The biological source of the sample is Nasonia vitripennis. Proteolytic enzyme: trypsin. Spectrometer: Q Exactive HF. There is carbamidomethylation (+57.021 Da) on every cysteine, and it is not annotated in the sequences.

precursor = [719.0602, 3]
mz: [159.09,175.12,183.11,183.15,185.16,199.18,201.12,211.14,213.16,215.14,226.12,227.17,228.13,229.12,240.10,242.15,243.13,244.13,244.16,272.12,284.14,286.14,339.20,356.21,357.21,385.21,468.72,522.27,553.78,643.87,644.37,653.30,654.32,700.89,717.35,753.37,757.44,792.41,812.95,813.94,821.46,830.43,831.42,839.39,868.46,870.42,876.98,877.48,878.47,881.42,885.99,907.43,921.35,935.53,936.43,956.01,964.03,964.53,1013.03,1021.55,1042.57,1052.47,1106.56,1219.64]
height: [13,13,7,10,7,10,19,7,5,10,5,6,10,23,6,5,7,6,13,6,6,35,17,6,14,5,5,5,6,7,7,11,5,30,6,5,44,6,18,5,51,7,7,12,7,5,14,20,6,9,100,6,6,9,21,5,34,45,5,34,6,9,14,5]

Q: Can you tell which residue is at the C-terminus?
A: Residue: arginine (R).

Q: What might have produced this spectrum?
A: IDGVEQLNNILVIGMTNRR
Estimated probability: 99%

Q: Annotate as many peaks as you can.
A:
175.12  y1
185.16  internal LV-CO
199.18  internal IL-CO
201.12  a2
213.16  internal LV
227.17  internal IL
228.13  internal LN
229.12  b2
242.15  internal QL
272.12  internal DGV
286.14  b3
357.21  a4
385.21  b4
643.87  y11^2+
644.37  y11^2+ isotope
700.89  y12^2+
717.35  y6-NH3
757.44  y13^2+
812.95  y14-NH3^2+
821.46  y14^2+
830.43  y7-NH3
876.98  y15-H2O^2+
877.48  y15-NH3^2+
885.99  y15^2+
935.53  y16^2+
964.03  y17^2+
964.53  y17^2+ isotope
1013.03  y18-NH3^2+
1021.55  y18^2+
1042.57  y9-NH3
Probable second peptide in the scan: AKDFRPLYDIPWMFEAR, charge 3, m/z 719.03; its peaks: y4 522.27, y5 653.30, y7 936.43, b9 1106.56